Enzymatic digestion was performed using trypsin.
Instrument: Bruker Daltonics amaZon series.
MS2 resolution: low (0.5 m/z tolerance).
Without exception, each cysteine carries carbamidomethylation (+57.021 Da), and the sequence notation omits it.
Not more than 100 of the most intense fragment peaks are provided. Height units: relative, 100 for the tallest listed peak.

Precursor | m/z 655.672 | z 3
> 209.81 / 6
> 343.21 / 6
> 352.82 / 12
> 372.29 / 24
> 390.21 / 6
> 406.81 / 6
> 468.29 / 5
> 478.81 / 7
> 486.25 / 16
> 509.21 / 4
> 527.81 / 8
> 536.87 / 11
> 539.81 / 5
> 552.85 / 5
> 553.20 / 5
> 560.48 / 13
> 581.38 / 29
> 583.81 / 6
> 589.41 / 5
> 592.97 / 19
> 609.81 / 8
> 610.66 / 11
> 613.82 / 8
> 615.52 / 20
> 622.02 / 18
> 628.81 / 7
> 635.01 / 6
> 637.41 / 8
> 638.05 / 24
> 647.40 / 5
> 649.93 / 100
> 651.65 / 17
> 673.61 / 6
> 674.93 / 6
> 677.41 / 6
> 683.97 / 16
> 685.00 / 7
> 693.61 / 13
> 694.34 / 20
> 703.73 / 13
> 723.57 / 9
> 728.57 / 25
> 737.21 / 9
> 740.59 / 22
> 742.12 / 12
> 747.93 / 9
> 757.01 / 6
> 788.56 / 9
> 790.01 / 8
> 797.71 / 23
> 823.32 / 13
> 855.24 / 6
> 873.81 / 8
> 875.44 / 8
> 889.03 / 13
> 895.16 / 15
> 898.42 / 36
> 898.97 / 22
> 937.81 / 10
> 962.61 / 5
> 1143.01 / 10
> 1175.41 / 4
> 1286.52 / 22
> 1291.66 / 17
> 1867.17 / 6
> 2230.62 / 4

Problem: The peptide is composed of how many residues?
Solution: Its length is 20 residues.

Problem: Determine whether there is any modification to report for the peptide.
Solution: None.

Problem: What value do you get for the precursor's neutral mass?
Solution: (m/z − 1.00728) × 3 = 1963.994 Da.

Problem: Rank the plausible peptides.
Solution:
- VASIDIPVHSASDLGIDAGK | 0.99

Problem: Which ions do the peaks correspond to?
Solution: {"precursor-H2O+++": 649.93, "y18++": 898.42, "b6-H2O": 581.38, "b13-H2O++": 638.05, "y4-H2O": 372.29, "y16++": 797.71, "y15++": 740.59, "b14-H2O++": 694.34, "y14++": 683.97, "b5": 486.25, "y18-H2O++": 889.03, "b14++": 703.73, "y6": 560.48, "b11-H2O++": 536.87, "y8 or b16++": 788.56, "y9": 875.44, "y7": 673.61, "a4": 343.21, "y14-H2O++": 674.93, "y4": 390.21, "b5-H2O": 468.29, "b12++": 589.41}

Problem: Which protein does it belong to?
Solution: Electron transfer flavoprotein, subunit beta (etfB1, A0A975B9Z9), residues 197 to 216.

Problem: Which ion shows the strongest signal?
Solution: Assignment for m/z 649.93: precursor-H2O+++, i.e. the whole peptide after loss of water.

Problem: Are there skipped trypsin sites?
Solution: No missed cleavages.